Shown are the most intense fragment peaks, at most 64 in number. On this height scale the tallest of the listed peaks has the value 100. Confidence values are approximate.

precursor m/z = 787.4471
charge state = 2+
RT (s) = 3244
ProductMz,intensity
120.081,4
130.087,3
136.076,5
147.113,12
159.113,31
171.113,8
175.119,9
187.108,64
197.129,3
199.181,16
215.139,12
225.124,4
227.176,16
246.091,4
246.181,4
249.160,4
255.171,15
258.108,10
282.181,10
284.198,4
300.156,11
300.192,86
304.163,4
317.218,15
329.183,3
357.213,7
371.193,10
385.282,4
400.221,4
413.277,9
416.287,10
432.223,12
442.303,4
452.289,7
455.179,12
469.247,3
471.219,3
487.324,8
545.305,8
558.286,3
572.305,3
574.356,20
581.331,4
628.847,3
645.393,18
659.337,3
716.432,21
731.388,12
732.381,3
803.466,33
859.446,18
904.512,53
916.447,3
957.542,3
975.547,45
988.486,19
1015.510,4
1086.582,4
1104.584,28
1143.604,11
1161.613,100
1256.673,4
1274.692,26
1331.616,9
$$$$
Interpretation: SVILGEATSAASAVAVK (confidence 99%)
Formula: C68H120N18O24
Mass error: +4.7 ppm
Source protein: Single-pass membrane and coiled-coil domain-containing protein 3 (SMCO3, A2RU48)
Protein's organism: Homo sapiens
Measured neutral mass: 1572.880 Da
Order taken from the database: S1-V2
Matched peaks: 130.087 is y1-NH3; 147.113 is y1; 159.113 is a2; 171.113 is int(LG); 187.108 is b2; 199.181 is int(IL-CO); 227.176 is int(IL); 246.181 is y2; 258.108 is int(GEA); 282.181 is b3-H2O; 284.198 is int(ILG); 300.156 is int(LGE); 300.192 is b3; 317.218 is y3; 329.183 is int(ASAV); 371.193 is int(LGEA); 385.282 is a4; 413.277 is b4; 416.287 is y4; 452.289 is b5-H2O; 487.324 is y5; 572.305 is y13-H2O²⁺; 574.356 is y6; 581.331 is b6-H2O; 628.847 is y14-H2O²⁺; 645.393 is y7; 716.432 is y8; 803.466 is y9; 904.512 is y10; 957.542 is y11-H2O; 975.547 is y11; 1086.582 is y12-H2O; 1104.584 is y12; 1143.604 is y13-H2O; 1161.613 is y13; 1274.692 is y14

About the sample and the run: organism=Homo sapiens. Precursors were fragmented using HCD.